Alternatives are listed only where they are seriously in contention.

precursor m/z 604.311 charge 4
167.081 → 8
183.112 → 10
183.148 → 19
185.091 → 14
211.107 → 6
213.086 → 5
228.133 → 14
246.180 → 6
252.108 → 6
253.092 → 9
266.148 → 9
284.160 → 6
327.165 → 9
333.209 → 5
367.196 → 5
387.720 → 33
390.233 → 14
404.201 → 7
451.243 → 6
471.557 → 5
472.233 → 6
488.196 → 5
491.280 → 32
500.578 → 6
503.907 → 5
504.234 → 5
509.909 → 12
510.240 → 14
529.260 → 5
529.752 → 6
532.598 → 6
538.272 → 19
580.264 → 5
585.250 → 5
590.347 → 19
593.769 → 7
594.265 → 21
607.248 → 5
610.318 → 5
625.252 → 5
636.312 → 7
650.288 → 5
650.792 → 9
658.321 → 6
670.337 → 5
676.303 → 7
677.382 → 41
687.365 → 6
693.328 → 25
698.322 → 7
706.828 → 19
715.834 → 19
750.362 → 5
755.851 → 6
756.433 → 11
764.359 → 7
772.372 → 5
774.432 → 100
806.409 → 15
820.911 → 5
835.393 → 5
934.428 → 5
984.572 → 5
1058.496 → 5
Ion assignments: internal-PS-H2O 167.081, internal-PS 185.091, b2-NH3 211.107, internal-DP 213.086, b2 228.133, y2 246.180, internal-NH 252.108, internal-HD 253.092, internal-PSV-H2O 266.148, internal-PSV 284.160, y3 333.209, y8++ 387.720, y4 390.233, b8++ 472.233, internal-DEKD 488.196, y5 491.280, b13+++ 509.909, b13+++ isotope 510.240, internal-PSVTGS 529.260, b9++ 529.752, y6 590.347, b5 594.265, b11++ 658.321, b6-NH3 676.303, y7 677.382, b6 693.328, b12-H2O++ 706.828, b12++ 715.834, b13-NH3++ 755.851, b13++ 764.359, y8 774.432, b7 806.409, y10 984.572, b9 1058.496
Peptide candidates:
* LNNHDVLHDEKDPLPSVTGSVK 99%
Formula: C104H168N30O36 | Calculated monoisotopic mass: 2413.2238 Da | Intensity explained: 71% | Cleavages seen: 16 of 21 | Protein: fructose-bisphosphate aldolase (fbaB, A0A0K2GFX6) | Neutral mass: 2413.215 Da

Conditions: Biological source: Nitrospira moscoviensis. Conditions of this sample: run type: fraction series; strain: M-1; genome: NZ_CP011801.1; material: cells; medium: NOB mineral salts medium with nitrite; setting: membrane bioreactor, steady state; extract: soluble protein fraction, high pH reversed-phase fractionated; fraction: high pH fraction 3. The digestion used trypsin. Which instrument? Q Exactive.